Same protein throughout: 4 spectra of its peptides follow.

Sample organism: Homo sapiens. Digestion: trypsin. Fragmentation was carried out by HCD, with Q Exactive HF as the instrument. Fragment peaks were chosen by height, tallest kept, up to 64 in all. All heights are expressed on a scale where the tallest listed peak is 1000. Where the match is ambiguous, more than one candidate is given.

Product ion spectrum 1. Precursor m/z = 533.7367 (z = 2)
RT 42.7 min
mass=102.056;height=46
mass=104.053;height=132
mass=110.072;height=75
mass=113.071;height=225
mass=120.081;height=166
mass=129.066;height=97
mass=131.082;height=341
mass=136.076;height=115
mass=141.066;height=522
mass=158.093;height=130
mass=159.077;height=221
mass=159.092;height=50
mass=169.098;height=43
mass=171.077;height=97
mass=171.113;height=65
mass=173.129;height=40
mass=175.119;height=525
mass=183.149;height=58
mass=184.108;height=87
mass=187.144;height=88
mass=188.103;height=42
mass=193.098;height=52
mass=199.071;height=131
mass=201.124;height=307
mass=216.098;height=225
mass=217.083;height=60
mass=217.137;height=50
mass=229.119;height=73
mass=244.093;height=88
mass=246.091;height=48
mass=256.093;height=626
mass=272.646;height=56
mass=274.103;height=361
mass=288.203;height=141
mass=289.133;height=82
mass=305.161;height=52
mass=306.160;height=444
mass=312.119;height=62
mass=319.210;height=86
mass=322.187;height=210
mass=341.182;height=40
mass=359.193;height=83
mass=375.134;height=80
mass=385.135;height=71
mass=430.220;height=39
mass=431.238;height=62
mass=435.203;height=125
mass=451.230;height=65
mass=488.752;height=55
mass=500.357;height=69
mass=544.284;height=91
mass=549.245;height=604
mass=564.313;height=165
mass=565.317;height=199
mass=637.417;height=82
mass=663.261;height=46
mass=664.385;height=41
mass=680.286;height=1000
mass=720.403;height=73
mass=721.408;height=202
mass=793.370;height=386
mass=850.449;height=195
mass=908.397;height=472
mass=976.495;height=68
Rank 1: GTDLMNEMR
Confidence in the match: 99%
Fragment ions:
680.286	y5
256.093	b3-H2O
549.245	y4
175.119	y1
141.066	b2-H2O
908.397	y7
306.160	y2
793.370	y6
274.103	b3
131.082	a2
201.124	internal-DL-CO
216.098	internal-NE-CO
159.077	b2
104.053	immonium M
199.071	internal-TD-H2O
158.093	y1-NH3
435.203	y3
244.093	internal-NE
289.133	y2-NH3
375.134	internal-MNE
229.119	internal-DL
217.083	internal-TD
246.091	internal-MN
102.056	immonium E
663.261	y5-NH3

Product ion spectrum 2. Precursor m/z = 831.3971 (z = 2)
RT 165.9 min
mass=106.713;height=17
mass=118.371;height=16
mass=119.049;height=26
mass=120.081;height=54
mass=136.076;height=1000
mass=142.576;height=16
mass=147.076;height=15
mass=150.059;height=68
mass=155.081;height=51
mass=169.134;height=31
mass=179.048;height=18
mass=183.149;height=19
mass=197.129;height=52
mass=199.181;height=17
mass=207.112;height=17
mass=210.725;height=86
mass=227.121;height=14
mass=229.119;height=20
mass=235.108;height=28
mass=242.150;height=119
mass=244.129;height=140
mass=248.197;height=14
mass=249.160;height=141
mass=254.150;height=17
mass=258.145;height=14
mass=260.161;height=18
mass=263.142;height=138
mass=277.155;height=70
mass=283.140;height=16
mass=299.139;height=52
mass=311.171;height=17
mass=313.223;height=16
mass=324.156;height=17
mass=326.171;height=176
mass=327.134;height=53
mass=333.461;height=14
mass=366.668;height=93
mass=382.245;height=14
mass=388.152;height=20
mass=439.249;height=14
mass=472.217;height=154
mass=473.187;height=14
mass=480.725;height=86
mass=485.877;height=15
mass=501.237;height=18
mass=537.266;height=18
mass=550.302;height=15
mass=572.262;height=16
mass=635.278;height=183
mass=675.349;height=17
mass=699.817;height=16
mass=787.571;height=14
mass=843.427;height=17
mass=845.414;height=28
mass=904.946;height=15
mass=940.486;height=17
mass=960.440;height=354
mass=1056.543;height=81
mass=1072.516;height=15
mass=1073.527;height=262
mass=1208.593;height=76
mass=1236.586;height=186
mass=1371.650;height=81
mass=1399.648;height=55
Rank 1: RAEDYPIDLYYLM
Confidence in the match: 99%
Fragment ions:
136.076	immonium Y
960.440	b8
1073.527	b9
1236.586	b10
635.278	b5
326.171	internal-PID
472.217	b4
249.160	internal-LY-CO
263.142	y2
366.668	b6++
480.725	b8++
1371.650	a11
1208.593	a10
277.155	internal-LY
150.059	y1
1399.648	b11
327.134	internal-YY
299.139	internal-YY-CO
845.414	b7
229.119	internal-ID
537.266	b9++

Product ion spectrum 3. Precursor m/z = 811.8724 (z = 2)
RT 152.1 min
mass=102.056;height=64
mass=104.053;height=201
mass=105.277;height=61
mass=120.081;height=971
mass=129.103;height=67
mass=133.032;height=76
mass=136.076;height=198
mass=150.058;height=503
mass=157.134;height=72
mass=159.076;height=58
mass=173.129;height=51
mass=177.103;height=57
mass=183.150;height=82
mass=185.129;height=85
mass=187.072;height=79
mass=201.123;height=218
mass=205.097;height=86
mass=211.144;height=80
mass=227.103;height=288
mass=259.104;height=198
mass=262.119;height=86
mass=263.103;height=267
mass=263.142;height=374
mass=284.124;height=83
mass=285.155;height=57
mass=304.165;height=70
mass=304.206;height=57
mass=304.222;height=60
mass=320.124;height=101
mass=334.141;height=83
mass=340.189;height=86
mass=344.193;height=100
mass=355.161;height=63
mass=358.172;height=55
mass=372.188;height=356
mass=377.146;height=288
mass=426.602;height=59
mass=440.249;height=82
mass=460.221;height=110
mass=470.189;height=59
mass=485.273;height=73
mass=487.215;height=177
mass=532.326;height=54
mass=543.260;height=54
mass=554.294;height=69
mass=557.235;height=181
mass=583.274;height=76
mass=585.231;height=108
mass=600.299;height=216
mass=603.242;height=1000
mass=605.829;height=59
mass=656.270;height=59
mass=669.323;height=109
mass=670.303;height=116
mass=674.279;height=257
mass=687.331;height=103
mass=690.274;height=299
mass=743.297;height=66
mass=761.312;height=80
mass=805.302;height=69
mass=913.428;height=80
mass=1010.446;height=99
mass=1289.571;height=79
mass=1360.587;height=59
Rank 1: ISGNLDSPEGGFDAIM
Confidence in the match: 99%
Fragment ions:
603.242	internal-PEGGFD
120.081	immonium F
150.058	y1
263.142	y2
372.188	b4
377.146	internal-GGFD
201.123	b2
600.299	b6
104.053	immonium M
259.104	internal-SGN
670.303	b7-NH3
669.323	b7-H2O
687.331	b7
320.124	internal-GFD
344.193	a4
1010.446	b11-NH3
262.119	internal-GGF
284.124	internal-PEG
334.141	internal-FDA
913.428	b9
1289.571	b13
583.274	b6-NH3
485.273	b5
102.056	immonium E
355.161	b4-NH3
285.155	internal-GNL
173.129	a2

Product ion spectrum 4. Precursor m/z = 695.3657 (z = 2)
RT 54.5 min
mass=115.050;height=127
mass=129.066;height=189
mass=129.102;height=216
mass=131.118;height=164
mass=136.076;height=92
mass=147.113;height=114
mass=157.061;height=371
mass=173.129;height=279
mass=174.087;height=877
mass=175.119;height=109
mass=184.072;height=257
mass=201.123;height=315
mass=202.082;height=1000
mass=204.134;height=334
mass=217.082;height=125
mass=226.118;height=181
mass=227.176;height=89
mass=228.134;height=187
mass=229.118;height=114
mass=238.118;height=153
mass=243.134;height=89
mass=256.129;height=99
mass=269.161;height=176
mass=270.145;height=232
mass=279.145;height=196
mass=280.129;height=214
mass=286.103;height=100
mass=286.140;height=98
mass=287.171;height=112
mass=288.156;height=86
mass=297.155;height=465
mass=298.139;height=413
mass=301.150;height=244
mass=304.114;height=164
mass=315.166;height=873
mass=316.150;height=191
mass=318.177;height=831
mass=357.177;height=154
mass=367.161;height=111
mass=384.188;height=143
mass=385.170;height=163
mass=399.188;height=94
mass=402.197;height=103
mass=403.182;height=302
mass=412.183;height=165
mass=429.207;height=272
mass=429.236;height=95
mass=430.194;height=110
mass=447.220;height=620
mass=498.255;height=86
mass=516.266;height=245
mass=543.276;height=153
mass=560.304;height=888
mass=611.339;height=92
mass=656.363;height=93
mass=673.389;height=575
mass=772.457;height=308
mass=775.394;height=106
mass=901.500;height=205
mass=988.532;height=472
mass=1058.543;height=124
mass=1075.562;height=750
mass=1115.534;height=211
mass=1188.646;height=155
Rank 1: NSLSSEVILENGK
Confidence in the match: 99%
Fragment ions:
202.082	b2
560.304	y5
174.087	a2
315.166	b3
318.177	y3
1075.562	y10
447.220	y4
673.389	y6
988.532	y9
297.155	b3-H2O
298.139	b3-NH3
204.134	y2
201.123	internal-SL
772.457	y7
403.182	internal-SSEV
173.129	internal-SL-CO
429.207	y4-H2O
184.072	b2-H2O
301.150	y3-NH3
270.145	internal-SLS-H2O
129.102	y1-H2O
901.500	y8
316.150	internal-SEV
304.114	internal-SSE
385.170	b4-NH3
1188.646	y11
357.177	internal-LEN
543.276	y5-NH3
384.188	b4-H2O
217.082	internal-SE
1058.543	y10-NH3
147.113	y1
229.118	internal-EV
287.171	a3
430.194	y4-NH3
402.197	b4
286.103	internal-SSE-H2O
429.236	internal-SEVI
656.363	y6-NH3
227.176	internal-IL
243.134	internal-LE
288.156	internal-SLS

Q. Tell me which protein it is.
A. Integrin beta-1 (ITGB1, P05556).

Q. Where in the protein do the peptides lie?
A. RAEDYPIDLYYLM (137-149), GTDLMNEMR (166-174), ISGNLDSPEGGFDAIM (241-256), NSLSSEVILENGK (376-388).

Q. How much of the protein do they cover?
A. Coverage by residue: 51 of 798 (6%).